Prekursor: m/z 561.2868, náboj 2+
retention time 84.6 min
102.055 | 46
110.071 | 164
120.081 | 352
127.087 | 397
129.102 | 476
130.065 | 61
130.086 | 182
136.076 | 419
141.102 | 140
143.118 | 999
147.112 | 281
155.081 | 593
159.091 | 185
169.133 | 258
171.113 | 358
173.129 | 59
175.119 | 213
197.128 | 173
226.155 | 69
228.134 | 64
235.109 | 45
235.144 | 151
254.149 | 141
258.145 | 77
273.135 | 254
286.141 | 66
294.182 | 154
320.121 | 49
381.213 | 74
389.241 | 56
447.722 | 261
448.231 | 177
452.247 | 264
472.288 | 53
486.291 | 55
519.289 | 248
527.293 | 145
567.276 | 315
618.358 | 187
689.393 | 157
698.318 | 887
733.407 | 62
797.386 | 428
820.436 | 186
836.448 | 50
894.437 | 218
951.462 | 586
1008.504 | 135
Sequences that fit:
- AVGPVMDASFK (near certain)
Molecular formula: C50H80N12O15S | Calculated monoisotopic mass: 1120.5587 Da | Error: +0.3 ppm | Order taken from the database: A1-V2
Explained peaks: y1 at 147.112 | y2 at 294.182 | y3 at 381.213 | y4 at 452.247 | y5 at 567.276 | y6 at 698.318 | y7 at 797.386 | y8 at 894.437 | y8++ at 447.722 | y9 at 951.462 | b2 at 171.113 | b3 at 228.134 | y1-H2O at 129.102 | y1-NH3 at 130.086 | a2 at 143.118 | GP-CO internal at 127.087 | GP internal at 155.081 | PV-CO internal at 169.133 | PV internal at 197.128 | SF internal at 235.109 | VGP internal at 254.149 | immonium F at 120.081

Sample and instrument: Enzyme used for proteolysis: trypsin. The measurements were made on Q Exactive.